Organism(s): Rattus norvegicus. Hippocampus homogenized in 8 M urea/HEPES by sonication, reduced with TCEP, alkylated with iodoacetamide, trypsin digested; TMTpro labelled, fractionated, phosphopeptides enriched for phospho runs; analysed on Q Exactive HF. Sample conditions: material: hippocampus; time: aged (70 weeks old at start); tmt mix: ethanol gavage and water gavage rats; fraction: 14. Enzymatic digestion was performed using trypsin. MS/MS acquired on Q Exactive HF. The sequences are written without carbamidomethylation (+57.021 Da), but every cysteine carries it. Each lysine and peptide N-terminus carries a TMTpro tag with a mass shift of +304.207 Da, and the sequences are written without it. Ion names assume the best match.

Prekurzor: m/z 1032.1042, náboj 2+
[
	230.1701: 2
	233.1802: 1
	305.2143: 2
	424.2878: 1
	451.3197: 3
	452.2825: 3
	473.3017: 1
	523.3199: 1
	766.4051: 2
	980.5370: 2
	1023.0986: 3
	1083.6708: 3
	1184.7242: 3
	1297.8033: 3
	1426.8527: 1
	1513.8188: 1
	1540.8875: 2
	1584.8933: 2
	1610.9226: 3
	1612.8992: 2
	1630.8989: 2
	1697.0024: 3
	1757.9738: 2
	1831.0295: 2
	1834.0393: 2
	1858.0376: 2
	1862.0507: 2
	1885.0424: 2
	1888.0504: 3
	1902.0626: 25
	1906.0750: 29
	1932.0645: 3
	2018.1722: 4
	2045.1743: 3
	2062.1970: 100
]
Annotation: none
Candidates: no reliable match